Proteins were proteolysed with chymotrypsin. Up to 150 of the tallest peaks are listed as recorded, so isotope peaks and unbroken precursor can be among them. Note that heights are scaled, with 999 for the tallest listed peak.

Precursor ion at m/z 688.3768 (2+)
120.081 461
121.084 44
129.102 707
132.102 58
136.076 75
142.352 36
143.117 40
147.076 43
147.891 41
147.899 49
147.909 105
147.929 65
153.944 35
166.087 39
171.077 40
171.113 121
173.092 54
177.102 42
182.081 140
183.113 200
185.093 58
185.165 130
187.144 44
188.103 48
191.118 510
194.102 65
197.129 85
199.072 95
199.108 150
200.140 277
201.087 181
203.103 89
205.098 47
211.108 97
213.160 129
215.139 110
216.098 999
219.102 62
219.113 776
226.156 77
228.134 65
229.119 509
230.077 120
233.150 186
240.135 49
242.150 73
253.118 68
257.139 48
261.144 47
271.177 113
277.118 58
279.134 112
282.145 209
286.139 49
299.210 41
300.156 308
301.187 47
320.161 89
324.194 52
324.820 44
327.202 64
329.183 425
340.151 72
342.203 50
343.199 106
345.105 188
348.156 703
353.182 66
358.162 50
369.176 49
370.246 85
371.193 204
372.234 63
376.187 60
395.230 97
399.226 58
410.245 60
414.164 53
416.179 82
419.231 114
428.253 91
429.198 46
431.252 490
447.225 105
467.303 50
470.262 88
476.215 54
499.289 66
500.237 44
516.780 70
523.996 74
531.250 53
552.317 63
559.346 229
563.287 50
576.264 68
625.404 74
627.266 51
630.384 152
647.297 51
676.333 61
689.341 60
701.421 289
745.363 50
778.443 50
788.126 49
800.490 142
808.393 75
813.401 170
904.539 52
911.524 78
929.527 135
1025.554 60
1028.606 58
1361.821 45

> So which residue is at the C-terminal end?
Leucine or isoleucine, L/I.

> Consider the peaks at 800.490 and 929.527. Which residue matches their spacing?
The gap comes to 129.037. The residue that fits is glutamate (E), residue mass 129.043.

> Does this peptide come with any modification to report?
No, nothing to report.

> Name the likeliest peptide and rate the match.
FAEVEVAAKPTTL
Confidence: very high, 99%

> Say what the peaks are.
y1	132.102
y2	233.150
y4	431.252
y5	559.346
y6	630.384
y7	701.421
y8	800.490
y9	929.527
y10	1028.606
b2	219.113
b3	348.156
b4	447.225
b5	576.264
y2-18	215.139
y9-18	911.524
a2	191.118
a3	320.161
a4	419.231
internal VAA	242.150
internal AAK	271.177
internal AEV-18	282.145
internal AEV	300.156
internal KPT	327.202
internal EVE-18	340.151
internal EVE	358.162
internal VAAK	370.246
internal EVAA	371.193
internal VEVA	399.226
internal KPTT	428.253
internal AEVE	429.198
Imm-F	120.081
Imm-F isotope	121.084

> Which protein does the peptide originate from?
Probable 3-hydroxyacyl-CoA dehydrogenase B0272.3 (B0272.3, P41938), residues 126 to 138.

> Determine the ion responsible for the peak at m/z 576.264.
At m/z 576.264: b5, corresponding to the first 5 residues (FAEVE), charge 1+.

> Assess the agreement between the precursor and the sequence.
The expected m/z is 688.3770, making the error -0.3 ppm.

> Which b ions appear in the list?
b2, b3, b4 and b5.